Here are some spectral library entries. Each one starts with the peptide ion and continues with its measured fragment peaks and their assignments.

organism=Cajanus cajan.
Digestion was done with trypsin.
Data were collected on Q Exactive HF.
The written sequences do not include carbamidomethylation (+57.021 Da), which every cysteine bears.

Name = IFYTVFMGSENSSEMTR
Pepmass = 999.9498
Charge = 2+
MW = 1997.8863
#m/z,norm. int.,assignment
136.076,23,immonium Y
173.488,6,
175.119,7,y1
233.165,42,a2
261.159,44,b2
265.118,7,int(YT)
302.551,33,
346.176,10,
394.177,10,
424.223,7,b3
493.247,9,
507.256,9,b4-H2O
525.269,9,b4
778.808,8,
824.359,27,y7
1040.432,21,y9
1097.449,96,y10
1228.492,68,y11
1375.561,100,y12
1474.619,23,y13
ID confidence: confident, 99%

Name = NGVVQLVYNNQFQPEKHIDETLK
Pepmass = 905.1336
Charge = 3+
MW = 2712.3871
#m/z,norm. int.,assignment
136.076,13,immonium Y
144.077,10,a2
147.113,8,y1
155.081,3,
171.149,3,
172.072,45,b2
175.119,4,
197.128,3,
212.103,10,
214.155,3,int(QL-CO)
223.266,28,
226.119,2,int(QP)
228.134,26,int(VQ)
242.150,9,int(QL)
243.145,12,a3
253.129,4,b3-H2O
254.114,19,b3-NH3
271.140,100,b3
278.113,3,int(YN)
282.181,3,
341.219,20,int(VQL)
355.198,3,int(PEK)
357.151,3,int(NNQ)
361.244,5,y3
370.208,9,b4
447.255,4,
450.235,4,
472.277,3,y4-H2O
481.240,5,b5-NH3
490.291,19,y4
495.256,3,
498.265,3,b5
520.216,3,int(YNNQ)
594.325,3,b6-NH3
605.314,17,y5
611.353,7,b6
718.398,4,y6
720.367,3,int(PEKHID)
732.369,3,
756.396,3,
793.383,4,
795.348,3,
837.445,3,y7-H2O
844.397,3,
855.457,21,y7
863.938,3,y14(2+)
912.445,4,y15-NH3(2+)
920.960,5,y15(2+)
983.555,9,y8
1002.495,20,y16(2+)
1025.494,4,
1052.023,22,y17(2+)
1063.539,12,
1108.570,18,y18(2+)
1164.088,13,y19-NH3(2+)
1172.596,9,y19(2+)
1191.634,4,y10-H2O
1209.650,54,y10
1222.131,13,y20(2+)
1320.677,15,y11-NH3
1484.770,13,y12
1612.823,3,y13
1726.863,10,y14
2003.969,4,y16
ID confidence: confident, 99%

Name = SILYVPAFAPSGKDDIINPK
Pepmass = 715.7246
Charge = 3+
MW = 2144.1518
#m/z,norm. int.,assignment
130.086,9,y1-NH3
136.076,26,immonium Y
141.102,15,int(PA-CO)
143.118,5,
147.113,19,y1
159.092,3,
167.081,3,
169.097,33,int(PA)
173.120,3,
173.128,100,a2
175.119,4,
177.102,5,
186.088,10,
195.087,5,
197.129,3,int(VP)
201.123,58,b2
212.103,15,int(NP)
219.112,10,int(AF)
226.155,6,y2-H2O
227.103,4,
235.144,5,
240.134,4,
244.165,45,y2
246.181,4,
249.159,28,int(LY-CO)
262.150,18,
266.124,3,
269.186,3,
277.154,26,int(LY)
281.162,3,
284.124,3,
296.196,3,b3-H2O
302.580,9,
303.671,3,
314.207,34,b3
316.165,48,int(PAF)
332.181,3,
341.180,5,y3-NH3
358.208,16,y3
359.207,16,
374.170,3,
379.208,4,
387.203,22,int(PAFA)
387.239,3,
393.248,4,
424.721,12,
425.223,13,
434.199,4,
445.243,3,
474.198,4,
477.270,5,b4
493.252,28,
530.261,3,
533.262,3,
578.341,5,
582.251,3,
584.376,9,y5
592.322,22,y11(2+)
606.336,14,
627.838,10,y12(2+)
635.359,3,
663.354,10,
676.364,27,
680.339,3,
685.347,3,
699.403,4,y6
701.372,5,y13(2+)
713.347,5,
720.310,3,
777.899,4,
785.417,36,y15(2+)
791.402,12,
814.424,3,y7
826.428,13,
835.449,9,
848.436,26,
893.383,3,
897.471,3,
938.465,5,
939.462,10,
940.471,18,
946.514,4,
967.511,3,
983.441,9,
986.460,4,
995.499,4,
996.504,5,
1011.502,3,
1052.505,5,
1086.580,4,y10
1099.551,3,
1149.557,21,
1150.555,29,
1183.631,64,y11
1213.626,4,
1254.670,14,y12
1326.659,9,
1327.670,9,
1569.821,5,y15
1570.822,9,y15+i
ID confidence: confident, 99%

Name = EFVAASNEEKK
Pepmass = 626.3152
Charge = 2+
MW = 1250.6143
#m/z,norm. int.,assignment
130.087,19,y1-NH3
130.106,3,
143.118,5,int(VA-CO)
147.113,17,y1
171.113,7,int(VA)
186.092,7,
186.124,10,
187.108,2,
204.135,41,
209.140,3,
219.150,5,
222.549,20,
225.098,5,
228.098,2,
231.113,27,
237.135,6,
240.135,8,int(EK-H2O)
244.093,2,int(NE)
249.124,84,a2
257.198,3,y2-H2O
258.145,5,int(EK)
259.093,2,int(EE)
259.108,25,b2-H2O
275.208,15,y2
277.119,50,b2
303.203,15,
330.181,11,
331.126,3,int(SNE)
339.141,14,
358.177,27,b3-H2O
365.157,4,
367.137,17,
373.137,2,int(NEE)
376.187,10,b3
382.184,2,
386.241,5,y3-H2O
402.161,2,int(ASNE)
402.271,2,
403.207,4,y7(2+)
404.251,6,y3
415.681,9,
416.182,18,
424.686,8,
425.187,12,
429.214,8,b4-H2O
438.210,14,
438.725,7,y8(2+)
451.218,2,
451.720,6,
460.169,6,int(SNEE)
460.724,8,
464.225,2,
466.205,16,
473.199,2,
474.723,6,
482.236,6,
488.260,6,y9(2+)
511.285,4,
531.204,5,
533.295,5,y4
560.340,2,
561.342,2,
563.293,2,
575.269,5,
576.272,6,
581.305,6,
602.241,5,
603.265,8,
604.267,9,
608.325,5,
609.310,6,
616.816,5,
647.336,7,y5
647.385,3,
648.379,4,
691.300,5,
734.369,39,y6
748.336,5,
767.423,5,
784.433,11,
785.434,20,
787.395,5,y7-H2O
805.323,2,
805.407,60,y7
830.359,8,
831.357,14,b8-NH3
848.367,7,
849.371,12,
858.431,8,y8-H2O
859.418,3,y8-NH3
876.443,100,y8
884.503,2,
904.414,2,
920.439,5,
930.428,13,
947.435,2,
948.435,15,
957.499,2,y9-H2O
975.512,37,y9
1047.511,7,
ID confidence: confident, 99%

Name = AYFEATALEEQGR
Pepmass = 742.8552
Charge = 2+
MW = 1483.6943
#m/z,norm. int.,assignment
136.076,47,immonium Y
151.540,1,
158.092,6,y1-NH3
173.092,3,int(AT)
173.129,9,
175.119,12,y1
185.165,2,
201.087,2,int(EA)
201.123,3,
207.113,63,a2
215.114,2,y2-NH3
226.119,3,
232.141,9,y2
235.108,43,b2
240.098,2,int(EQ-H2O)
243.134,2,int(LE)
249.124,19,int(FE-CO)
258.108,2,int(EQ)
261.124,2,
266.113,2,
272.124,2,
275.208,2,
277.118,37,int(FE)
283.144,13,int(YF-CO)
284.123,5,
297.192,6,
303.134,3,
306.145,5,
309.158,3,
311.139,8,int(YF)
326.146,2,
337.153,7,
343.172,6,y3-NH3
348.155,19,int(FEA)
355.161,2,
360.199,23,y3
374.171,2,
382.176,14,b3
389.182,2,
419.192,2,
431.192,5,
440.181,4,int(YFE)
443.297,19,
457.207,2,
459.266,5,
465.211,1,
466.198,4,
468.209,2,
468.245,2,
471.231,6,y4-H2O
483.227,2,a4
489.242,27,y4
502.231,2,
511.220,10,b4
537.234,2,
574.785,4,
582.258,2,b5
596.305,6,
600.274,3,y5-H2O
614.314,2,
618.284,40,y5
665.293,2,b6-H2O
671.346,3,
672.348,5,
683.304,2,b6
714.343,3,y6-NH3
731.369,65,y6
737.367,3,
785.382,2,y7-NH3
800.444,2,
801.421,2,
802.406,73,y7
846.494,2,
859.427,6,
885.443,5,y8-H2O
886.435,2,y8-NH3
903.454,100,y8
956.478,13,y9-H2O
974.491,97,y9
983.546,2,
998.999,2,
1085.518,15,y10-H2O
1103.533,62,y10
1142.653,2,
1143.658,14,
1232.588,5,y11-H2O
1250.603,41,y11
ID confidence: confident, 99%

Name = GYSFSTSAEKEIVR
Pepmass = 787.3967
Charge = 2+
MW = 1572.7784
#m/z,norm. int.,assignment
136.076,23,immonium Y
147.113,2,
171.149,18,
175.119,20,y1
183.077,2,
184.072,2,
193.097,52,a2
199.144,17,
200.103,13,
200.139,2,
207.113,23,int(SF-CO)
221.092,25,b2
222.857,14,
222.871,7,
226.083,2,
235.108,17,int(SF)
243.109,3,
263.103,3,
268.165,2,
270.181,2,
274.187,7,y2
276.155,1,
280.264,1,
290.113,25,b3-H2O
297.119,2,
300.119,3,
300.156,1,
304.129,2,int(SFS-H2O)
308.124,33,b3
314.146,5,
322.139,5,int(SFS)
327.203,2,
343.164,1,
353.146,2,
361.151,1,
371.156,2,
377.147,1,
377.203,9,
387.271,13,y3
392.160,3,
405.177,2,
409.187,6,
427.196,2,
427.228,2,
437.181,6,b4-H2O
440.178,2,
443.153,2,
456.247,2,
466.263,5,y8(2+)
490.287,6,
507.783,2,y9-H2O(2+)
516.313,12,y4
516.787,11,y9(2+)
533.776,2,
560.304,22,y10(2+)
561.321,2,
586.290,1,
608.339,2,
633.839,10,y11(2+)
644.408,23,y5
648.355,7,
659.346,2,
668.351,3,y12-H2O(2+)
677.354,25,y12(2+)
715.330,2,
763.381,2,
764.388,2,
773.452,22,y6
778.392,7,prec-H2O(2+)
843.424,2,
844.489,34,y7
860.435,20,
861.440,23,
914.493,2,y8-NH3
931.521,63,y8
947.469,15,
948.471,27,
988.539,2,
1014.562,2,y9-H2O
1032.568,60,y9
1060.553,5,
1061.557,11,
1066.548,2,
1083.575,5,
1101.592,6,y10-H2O
1102.573,3,y10-NH3
1119.600,100,y10
1158.566,2,
1174.593,3,
1175.598,10,
1248.657,2,y11-H2O
1266.667,25,y11
1286.625,2,
1353.700,29,y12
1374.692,4,
ID confidence: confident, 99%